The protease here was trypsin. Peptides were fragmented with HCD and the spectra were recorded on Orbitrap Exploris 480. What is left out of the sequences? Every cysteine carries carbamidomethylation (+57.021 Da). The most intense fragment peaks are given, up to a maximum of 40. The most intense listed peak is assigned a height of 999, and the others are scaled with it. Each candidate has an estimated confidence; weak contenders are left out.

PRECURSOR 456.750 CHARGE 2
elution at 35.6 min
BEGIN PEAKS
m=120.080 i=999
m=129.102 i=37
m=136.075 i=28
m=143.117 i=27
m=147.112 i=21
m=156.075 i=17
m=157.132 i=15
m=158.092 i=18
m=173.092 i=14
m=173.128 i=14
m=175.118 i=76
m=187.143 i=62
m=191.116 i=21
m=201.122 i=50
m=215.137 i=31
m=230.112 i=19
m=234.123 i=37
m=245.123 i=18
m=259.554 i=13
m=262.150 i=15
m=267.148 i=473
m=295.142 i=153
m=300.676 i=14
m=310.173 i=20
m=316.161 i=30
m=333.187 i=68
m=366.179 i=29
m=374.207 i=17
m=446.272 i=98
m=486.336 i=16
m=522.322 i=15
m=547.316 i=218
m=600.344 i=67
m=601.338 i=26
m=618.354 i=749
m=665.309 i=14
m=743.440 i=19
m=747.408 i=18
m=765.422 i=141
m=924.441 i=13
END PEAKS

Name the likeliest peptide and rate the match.
FFATLASR
Probability correct: 99%

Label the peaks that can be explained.
120.080 is imm(F); 618.354 is y6; 267.148 is a2; 547.316 is y5; 295.142 is b2; 765.422 is y7; 446.272 is y4; 175.118 is y1; 333.187 is y3; 600.344 is y6-H2O; 187.143 is int TL-CO; 215.137 is int TL; 316.161 is y3-NH3; 366.179 is b3; 245.123 is y2-NH3; 158.092 is y1-NH3; 747.408 is y7-H2O; 374.207 is y7-H2O^2+; 262.150 is y2; 173.092 is int AT; 300.676 is y6-H2O^2+

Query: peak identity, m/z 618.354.
The ion y6 accounts for m/z 618.354: the last 6 residues (ATLASR), charge 1+.

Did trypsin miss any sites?
No.

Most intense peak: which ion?
The ion at m/z 120.080 is imm(F), corresponding to the immonium ion of phenylalanine.